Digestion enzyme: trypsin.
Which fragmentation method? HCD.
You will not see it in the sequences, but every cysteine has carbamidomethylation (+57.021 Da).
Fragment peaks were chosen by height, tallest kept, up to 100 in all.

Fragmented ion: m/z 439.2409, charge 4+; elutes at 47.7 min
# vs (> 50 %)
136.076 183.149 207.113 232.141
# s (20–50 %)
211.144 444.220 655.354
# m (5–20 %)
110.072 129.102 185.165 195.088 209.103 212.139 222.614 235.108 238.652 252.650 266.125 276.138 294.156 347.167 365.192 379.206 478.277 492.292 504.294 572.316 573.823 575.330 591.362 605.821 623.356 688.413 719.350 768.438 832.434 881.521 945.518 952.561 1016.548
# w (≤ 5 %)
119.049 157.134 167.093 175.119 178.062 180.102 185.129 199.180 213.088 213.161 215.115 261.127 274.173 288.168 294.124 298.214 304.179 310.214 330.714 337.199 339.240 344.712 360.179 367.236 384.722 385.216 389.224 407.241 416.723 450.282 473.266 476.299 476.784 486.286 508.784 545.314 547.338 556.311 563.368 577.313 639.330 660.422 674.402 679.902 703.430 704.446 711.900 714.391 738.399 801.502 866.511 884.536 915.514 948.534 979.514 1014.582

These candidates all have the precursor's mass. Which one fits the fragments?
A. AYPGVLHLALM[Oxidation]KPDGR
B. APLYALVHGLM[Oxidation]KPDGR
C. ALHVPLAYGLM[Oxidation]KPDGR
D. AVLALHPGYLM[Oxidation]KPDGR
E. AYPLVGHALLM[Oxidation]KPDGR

Answer: E
Series b and y, matched ions: 17 for A, 11 for B, 11 for C, 10 for D and 20 for E.

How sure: almost certain, 99%
Fragment matches: H immonium at 110.072, Y immonium at 136.076, int(AL-CO) at 157.134, int(GH-CO) at 167.093, y1 at 175.119, int(PL-CO) at 183.149, int(AL) at 185.129, int(LV-CO) at 185.165, int(GH) at 195.088, a2 at 207.113, int(HA) at 209.103, int(PL) at 211.144, int(PD) at 213.088, int(LV) at 213.161, y2-NH3 at 215.115, y4^2 at 222.614, y2 at 232.141, b2 at 235.108, int(LM[Oxidation]) at 261.127, int(GHA) at 266.125, int(M[Oxidation]K) at 276.138, int(VGH) at 294.156, int(ALL) at 298.214, int(PLV) at 310.214, y3 at 347.167, y6^2 at 360.179, int(VGHA) at 365.192, int(PLVG) at 367.236, int(GHAL) at 379.206, y7-CH4SO^2 at 384.722, int(LM[Oxidation]K) at 389.224, int(LVGH) at 407.241, y7^2 at 416.723, y4 at 444.220, y8^2 at 473.266, y9-CH4SO^2 at 476.784, int(PLVGH) at 504.294, y9^2 at 508.784, y10-CH4SO^2 at 545.314, y5 at 572.316, y11-CH4SO^2 at 573.823, int(PLVGHA) at 575.330, y10^2 at 577.313, y11^2 at 605.821, y12-CH4SO^2 at 623.356, y12^2 at 655.354, y13-CH4SO^2 at 679.902, y13^2 at 711.900, y6 at 719.350, b7 at 738.399, y7-CH4SO at 768.438, y7 at 832.434, y8-CH4SO at 881.521, y8 at 945.518, y9-CH4SO at 952.561, y9 at 1016.548